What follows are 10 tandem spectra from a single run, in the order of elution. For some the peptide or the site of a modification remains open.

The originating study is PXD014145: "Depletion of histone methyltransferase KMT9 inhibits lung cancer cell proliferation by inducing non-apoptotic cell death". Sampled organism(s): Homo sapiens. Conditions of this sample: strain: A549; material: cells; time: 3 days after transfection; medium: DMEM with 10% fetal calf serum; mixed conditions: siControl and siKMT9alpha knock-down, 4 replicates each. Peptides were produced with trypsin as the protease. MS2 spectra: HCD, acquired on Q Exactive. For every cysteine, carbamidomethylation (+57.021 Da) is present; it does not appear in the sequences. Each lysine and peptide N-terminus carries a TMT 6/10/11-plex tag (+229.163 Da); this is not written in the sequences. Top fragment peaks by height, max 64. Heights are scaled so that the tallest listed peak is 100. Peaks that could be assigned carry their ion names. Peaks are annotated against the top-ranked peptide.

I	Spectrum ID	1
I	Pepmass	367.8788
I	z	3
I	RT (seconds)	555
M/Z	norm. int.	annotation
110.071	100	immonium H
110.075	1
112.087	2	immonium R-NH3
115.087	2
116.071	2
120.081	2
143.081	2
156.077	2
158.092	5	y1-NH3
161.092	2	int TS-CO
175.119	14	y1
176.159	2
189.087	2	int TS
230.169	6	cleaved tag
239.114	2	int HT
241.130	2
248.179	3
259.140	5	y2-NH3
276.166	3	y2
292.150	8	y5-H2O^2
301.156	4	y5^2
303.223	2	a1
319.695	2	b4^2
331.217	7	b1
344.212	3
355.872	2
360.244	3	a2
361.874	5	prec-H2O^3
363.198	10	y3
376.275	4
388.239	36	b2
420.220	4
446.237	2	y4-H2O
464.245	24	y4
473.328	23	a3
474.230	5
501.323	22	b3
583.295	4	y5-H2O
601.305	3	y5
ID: TGIHTSTR (0.99)

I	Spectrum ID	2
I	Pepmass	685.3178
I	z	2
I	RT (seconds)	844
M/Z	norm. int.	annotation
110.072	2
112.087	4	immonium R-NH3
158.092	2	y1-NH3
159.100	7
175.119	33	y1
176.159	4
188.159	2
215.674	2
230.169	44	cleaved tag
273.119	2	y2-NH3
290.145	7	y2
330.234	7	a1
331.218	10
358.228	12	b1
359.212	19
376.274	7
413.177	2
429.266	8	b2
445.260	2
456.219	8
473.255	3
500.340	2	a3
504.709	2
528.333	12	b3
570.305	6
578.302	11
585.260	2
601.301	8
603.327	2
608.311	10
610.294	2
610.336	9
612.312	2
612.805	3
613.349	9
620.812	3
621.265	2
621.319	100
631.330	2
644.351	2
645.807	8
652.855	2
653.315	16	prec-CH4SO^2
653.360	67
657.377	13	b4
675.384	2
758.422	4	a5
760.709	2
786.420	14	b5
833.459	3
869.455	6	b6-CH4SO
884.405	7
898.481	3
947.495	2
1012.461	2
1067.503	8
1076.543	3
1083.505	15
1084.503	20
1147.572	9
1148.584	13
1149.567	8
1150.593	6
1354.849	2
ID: QAVEEM[Oxidation]M[Oxidation]DR (0.99)

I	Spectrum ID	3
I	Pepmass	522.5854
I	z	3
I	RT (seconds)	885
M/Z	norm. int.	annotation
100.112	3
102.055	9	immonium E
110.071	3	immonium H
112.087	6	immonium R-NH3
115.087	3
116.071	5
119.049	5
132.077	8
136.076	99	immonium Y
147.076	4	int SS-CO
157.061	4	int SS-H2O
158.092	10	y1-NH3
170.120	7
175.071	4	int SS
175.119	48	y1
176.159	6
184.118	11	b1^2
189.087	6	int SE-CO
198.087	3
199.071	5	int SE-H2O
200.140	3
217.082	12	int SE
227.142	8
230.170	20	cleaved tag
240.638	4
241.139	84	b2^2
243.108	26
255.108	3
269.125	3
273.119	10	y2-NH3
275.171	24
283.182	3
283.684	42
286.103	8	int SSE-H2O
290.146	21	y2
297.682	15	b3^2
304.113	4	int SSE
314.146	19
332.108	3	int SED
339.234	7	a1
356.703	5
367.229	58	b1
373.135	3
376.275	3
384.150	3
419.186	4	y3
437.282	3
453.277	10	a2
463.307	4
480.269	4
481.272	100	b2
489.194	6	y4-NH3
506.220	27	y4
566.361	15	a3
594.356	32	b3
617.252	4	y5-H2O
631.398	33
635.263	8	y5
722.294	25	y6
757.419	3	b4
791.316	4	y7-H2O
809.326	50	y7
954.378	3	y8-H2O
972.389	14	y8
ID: HNLYSSESEDR (0.99)

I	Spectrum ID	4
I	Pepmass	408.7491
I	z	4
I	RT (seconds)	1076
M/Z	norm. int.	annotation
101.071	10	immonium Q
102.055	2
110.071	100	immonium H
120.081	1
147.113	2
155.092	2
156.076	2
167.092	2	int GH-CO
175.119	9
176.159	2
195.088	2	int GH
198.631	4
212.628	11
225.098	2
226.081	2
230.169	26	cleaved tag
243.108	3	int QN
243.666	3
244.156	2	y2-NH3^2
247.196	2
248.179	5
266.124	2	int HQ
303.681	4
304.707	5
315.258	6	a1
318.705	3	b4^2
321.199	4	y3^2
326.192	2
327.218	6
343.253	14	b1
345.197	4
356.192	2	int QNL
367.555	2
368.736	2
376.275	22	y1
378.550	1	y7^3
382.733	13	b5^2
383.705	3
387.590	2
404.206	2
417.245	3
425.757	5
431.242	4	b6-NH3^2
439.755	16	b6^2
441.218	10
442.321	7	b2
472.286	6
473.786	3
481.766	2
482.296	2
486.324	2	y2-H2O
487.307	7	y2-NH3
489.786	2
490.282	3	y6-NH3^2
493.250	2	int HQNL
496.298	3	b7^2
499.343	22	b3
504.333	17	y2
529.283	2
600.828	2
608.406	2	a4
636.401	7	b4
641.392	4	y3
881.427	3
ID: LVGHQNLHQK (0.99)

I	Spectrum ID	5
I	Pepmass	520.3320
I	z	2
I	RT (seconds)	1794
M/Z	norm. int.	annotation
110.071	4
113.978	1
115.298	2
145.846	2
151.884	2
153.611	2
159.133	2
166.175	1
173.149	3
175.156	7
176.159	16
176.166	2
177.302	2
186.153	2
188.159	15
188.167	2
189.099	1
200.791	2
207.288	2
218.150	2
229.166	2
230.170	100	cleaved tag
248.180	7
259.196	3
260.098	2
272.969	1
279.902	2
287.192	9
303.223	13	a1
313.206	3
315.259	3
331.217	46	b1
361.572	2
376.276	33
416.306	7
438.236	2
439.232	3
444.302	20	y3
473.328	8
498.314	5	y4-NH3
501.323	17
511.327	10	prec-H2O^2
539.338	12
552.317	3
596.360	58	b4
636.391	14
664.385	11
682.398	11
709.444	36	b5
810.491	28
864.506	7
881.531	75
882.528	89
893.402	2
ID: TPPAIRR (0.70)

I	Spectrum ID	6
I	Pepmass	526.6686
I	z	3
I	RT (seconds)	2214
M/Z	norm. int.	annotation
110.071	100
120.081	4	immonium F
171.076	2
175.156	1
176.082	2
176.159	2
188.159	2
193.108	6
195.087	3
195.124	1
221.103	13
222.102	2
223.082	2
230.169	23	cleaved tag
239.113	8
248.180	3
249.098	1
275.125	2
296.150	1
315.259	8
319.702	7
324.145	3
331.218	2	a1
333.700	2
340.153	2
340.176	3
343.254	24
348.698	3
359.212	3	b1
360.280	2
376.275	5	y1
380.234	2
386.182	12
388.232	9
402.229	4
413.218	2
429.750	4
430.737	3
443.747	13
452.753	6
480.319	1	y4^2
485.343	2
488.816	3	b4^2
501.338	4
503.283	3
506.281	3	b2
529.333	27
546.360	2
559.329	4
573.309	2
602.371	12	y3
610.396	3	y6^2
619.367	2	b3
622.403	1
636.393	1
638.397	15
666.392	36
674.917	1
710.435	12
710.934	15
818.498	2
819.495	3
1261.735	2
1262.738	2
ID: EFLKPEK (0.90)

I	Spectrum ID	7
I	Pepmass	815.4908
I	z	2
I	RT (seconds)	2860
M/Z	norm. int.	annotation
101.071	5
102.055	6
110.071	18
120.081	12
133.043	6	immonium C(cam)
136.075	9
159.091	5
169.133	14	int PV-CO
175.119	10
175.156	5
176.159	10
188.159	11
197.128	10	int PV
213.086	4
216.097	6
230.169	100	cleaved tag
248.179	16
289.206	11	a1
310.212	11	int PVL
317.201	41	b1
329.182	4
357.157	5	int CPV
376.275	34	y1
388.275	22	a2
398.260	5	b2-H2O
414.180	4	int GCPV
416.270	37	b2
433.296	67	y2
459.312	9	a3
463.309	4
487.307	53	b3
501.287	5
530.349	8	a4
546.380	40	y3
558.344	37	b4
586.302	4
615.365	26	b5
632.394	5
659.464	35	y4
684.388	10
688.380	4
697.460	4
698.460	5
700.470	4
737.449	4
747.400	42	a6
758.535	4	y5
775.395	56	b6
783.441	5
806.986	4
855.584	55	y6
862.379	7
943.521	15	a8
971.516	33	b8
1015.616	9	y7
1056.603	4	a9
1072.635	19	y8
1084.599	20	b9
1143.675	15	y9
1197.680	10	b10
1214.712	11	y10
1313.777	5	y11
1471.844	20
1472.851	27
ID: SVAAGCPVLLGK (0.99)

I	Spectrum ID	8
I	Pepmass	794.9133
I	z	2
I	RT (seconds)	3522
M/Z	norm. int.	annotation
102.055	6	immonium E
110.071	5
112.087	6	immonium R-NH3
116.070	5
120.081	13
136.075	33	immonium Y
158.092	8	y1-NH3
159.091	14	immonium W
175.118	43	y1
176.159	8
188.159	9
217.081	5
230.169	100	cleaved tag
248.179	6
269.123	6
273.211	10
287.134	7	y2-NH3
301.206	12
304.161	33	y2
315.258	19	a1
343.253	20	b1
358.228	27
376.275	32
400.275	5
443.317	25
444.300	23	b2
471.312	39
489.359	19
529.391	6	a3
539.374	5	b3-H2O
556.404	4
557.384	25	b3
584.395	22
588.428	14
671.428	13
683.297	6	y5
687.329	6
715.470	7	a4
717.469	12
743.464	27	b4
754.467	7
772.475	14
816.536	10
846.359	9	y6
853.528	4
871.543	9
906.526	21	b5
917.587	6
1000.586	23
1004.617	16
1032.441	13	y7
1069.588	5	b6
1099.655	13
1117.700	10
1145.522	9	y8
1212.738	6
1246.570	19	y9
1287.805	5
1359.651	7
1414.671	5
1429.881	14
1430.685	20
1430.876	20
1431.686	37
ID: LTLWYYSEER (0.99)
Probable co-eluting peptide: AGIISTVEVLK (2+, m/z 794.51): b2 358.228, y1 376.275, b3 471.312, y2 489.359, b4 584.395, y3 588.428, b5 671.428, y4 717.469, b6 772.475, y5 816.536, b7 871.543, y6 917.587, b8 1000.586, y7 1004.617, b9 1099.655, y8 1117.700, b10 1212.738, y10 1287.805

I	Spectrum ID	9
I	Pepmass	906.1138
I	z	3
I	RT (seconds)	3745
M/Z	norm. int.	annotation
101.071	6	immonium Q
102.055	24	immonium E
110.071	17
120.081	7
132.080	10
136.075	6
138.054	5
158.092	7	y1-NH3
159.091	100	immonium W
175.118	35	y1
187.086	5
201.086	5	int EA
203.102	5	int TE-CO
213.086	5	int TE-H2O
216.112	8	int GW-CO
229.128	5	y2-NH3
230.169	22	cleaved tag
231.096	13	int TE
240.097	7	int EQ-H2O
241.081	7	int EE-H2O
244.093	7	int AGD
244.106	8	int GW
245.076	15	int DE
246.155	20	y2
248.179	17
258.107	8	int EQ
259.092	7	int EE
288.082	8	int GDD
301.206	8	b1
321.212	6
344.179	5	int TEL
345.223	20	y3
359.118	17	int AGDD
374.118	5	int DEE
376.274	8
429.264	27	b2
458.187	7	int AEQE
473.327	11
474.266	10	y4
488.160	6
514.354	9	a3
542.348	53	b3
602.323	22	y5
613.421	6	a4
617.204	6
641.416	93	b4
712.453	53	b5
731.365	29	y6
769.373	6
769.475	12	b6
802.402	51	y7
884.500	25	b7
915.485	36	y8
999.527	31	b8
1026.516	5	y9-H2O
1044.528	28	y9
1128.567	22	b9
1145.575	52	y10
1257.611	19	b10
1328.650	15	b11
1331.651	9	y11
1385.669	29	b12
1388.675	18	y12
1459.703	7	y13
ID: AQLVAGDDEEAGWTELAEQEVAR (0.99)

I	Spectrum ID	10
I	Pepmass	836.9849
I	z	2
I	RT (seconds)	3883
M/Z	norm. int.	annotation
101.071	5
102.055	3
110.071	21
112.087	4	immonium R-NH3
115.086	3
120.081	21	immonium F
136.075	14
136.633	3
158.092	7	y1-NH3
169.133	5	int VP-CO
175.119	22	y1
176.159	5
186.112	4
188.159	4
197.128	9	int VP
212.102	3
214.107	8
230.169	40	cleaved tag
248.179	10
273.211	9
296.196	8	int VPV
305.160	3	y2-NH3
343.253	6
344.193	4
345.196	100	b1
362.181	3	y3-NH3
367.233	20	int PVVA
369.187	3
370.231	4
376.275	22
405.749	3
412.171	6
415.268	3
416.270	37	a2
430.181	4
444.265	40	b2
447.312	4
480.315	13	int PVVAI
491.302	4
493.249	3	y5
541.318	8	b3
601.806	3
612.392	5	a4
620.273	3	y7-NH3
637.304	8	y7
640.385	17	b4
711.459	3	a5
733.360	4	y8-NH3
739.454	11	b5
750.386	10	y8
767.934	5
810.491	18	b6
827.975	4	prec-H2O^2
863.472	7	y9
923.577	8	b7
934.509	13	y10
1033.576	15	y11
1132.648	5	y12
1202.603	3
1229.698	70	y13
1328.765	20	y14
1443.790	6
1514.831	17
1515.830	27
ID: DVPVVAILGSGGGFR (0.99)